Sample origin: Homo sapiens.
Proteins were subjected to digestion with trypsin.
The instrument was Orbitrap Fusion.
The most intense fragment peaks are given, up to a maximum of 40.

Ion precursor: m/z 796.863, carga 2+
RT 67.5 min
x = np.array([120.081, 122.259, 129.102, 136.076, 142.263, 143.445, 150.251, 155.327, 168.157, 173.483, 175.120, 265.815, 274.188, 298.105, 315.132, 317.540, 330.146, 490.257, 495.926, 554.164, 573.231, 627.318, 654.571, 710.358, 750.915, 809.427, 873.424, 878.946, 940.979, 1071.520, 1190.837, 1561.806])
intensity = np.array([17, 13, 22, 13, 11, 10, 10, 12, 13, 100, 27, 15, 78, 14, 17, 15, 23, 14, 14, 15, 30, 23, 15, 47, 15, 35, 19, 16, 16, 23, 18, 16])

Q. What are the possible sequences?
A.
  (pyro)-QFAQDFVM(ox)HTDVR	99%

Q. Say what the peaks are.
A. 175.120 (y1) | 274.188 (y2) | 490.257 (y4) | 627.318 (y5) | 873.424 (y7) | 330.146 (b3) | 573.231 (b5) | 710.358 (y6-CH4SO) | 809.427 (y7-CH4SO) | 1071.520 (y9-CH4SO) | 315.132 (internal AQD) | 120.081 (imm F)